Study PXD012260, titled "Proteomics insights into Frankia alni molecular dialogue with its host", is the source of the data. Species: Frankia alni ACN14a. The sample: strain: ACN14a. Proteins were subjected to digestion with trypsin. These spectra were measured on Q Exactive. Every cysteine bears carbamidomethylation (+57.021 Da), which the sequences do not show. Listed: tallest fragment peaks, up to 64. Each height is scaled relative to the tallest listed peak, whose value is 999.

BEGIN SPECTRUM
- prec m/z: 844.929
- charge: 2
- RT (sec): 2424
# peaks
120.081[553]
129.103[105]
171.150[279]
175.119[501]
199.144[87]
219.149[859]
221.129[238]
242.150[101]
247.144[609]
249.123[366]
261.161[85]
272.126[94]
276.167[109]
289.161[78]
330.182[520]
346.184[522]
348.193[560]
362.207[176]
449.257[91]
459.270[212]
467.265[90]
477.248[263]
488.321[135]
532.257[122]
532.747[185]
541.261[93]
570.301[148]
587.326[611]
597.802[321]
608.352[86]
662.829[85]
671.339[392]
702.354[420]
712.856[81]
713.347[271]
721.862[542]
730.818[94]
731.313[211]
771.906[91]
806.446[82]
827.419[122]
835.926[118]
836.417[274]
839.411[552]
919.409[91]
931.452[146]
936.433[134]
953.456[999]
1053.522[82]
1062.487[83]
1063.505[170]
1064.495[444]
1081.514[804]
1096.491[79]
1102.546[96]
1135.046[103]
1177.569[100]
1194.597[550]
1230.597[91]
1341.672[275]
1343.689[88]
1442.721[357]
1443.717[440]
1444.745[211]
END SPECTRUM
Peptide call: FVTFLQNHDQIGNR (very high)
Monoisotopic mass: 1687.8431 Da | Bonds covered: 12 of 13 | From protein: Malto-oligosyltrehalose trehalohydrolase (treZ, Q0RNX1) | Order not shown by the fragments: F1-V2
Annotation: y1+ at 175.119 | y2+ at 289.161 | y3+ at 346.184 | y4+ at 459.270 | y5+ at 587.326 | y6+ at 702.354 | y7+ at 839.411 | y8+ at 953.456 | y9+ at 1081.514 | y9++ at 541.261 | y10+ at 1194.597 | y10++ at 597.802 | y11+ at 1341.672 | y11++ at 671.339 | y12+ at 1442.721 | y12++ at 721.862 | b2+ at 247.144 | b3+ at 348.193 | b5+ at 608.352 | b9+ at 1102.546 | b10+ at 1230.597 | b11+ at 1343.689 | y5-NH3+ at 570.301 | y8-NH3+ at 936.433 | y9-H2O+ at 1063.505 | y9-NH3+ at 1064.495 | y9-H2O++ at 532.257 | y9-NH3++ at 532.747 | y10-NH3+ at 1177.569 | y11-NH3++ at 662.829 | y12-H2O++ at 712.856 | y12-NH3++ at 713.347 | b3-H2O+ at 330.182 | b4-H2O+ at 477.248 | a2+ at 219.149 | precursor-H2O++ at 835.926 | precursor-NH3++ at 836.417 | TF-CO internal at 221.129 | LQ internal at 242.150 | TF internal at 249.123 | FL internal at 261.161 | TFL internal at 362.207 | imm F at 120.081 | y12+ M+1 at 1443.717